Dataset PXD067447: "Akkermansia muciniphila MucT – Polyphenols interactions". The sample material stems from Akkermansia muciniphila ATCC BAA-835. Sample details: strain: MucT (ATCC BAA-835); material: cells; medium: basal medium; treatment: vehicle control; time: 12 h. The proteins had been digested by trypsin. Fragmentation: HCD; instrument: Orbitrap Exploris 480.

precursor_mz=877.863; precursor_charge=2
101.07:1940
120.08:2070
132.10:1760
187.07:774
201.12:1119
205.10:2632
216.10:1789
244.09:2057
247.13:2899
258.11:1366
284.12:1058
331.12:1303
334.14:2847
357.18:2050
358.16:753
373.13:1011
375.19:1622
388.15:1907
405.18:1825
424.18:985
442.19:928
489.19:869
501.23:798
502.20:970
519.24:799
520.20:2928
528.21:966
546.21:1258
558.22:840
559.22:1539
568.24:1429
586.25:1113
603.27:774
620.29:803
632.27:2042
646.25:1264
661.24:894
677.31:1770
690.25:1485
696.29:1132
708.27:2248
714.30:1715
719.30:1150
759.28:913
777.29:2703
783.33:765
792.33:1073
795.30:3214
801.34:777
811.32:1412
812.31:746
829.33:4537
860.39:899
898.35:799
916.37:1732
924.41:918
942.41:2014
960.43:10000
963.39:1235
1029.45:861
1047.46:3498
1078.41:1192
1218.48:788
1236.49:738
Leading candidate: FGEADGMSPADGTGSQDL
Confidence in the match: 99%
Monoisotopic mass: 1753.7101 Da | Explained intensity: 70% | Backbone bonds with an ion: 13 of 17 | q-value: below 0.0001 | Protein match: Uncharacterized protein (Amuc_1394, B2UKU5) | Species: Akkermansia muciniphila | Observed mass: 1753.711 Da
Ions assigned:
101.07 imm Q
120.08 imm F
132.10 y(1)
187.07 internal GE
205.10 b(2)
216.10 internal SQ
244.09 internal QD
247.13 y(2)
258.11 internal GEA
284.12 internal PAD
331.12 internal SQD
334.14 b(3)
357.18 y(3)-H2O
358.16 y(3)-NH3
373.13 internal GEAD
375.19 y(3)
388.15 internal GSQD
405.18 b(4)
442.19 internal PADGT
501.23 y(5)-H2O
502.20 b(5)-H2O
519.24 y(5)
520.20 b(5)
559.22 b(6)-H2O
620.29 y(6)
677.31 y(7)
690.25 b(7)-H2O
708.27 b(7)
777.29 b(8)-H2O
792.33 y(8)
795.30 b(8)
942.41 y(10)-H2O
960.43 y(10)
963.39 b(10)
1029.45 y(11)-H2O
1047.46 y(11)
1078.41 b(11)
1218.48 b(13)-H2O
1236.49 b(13)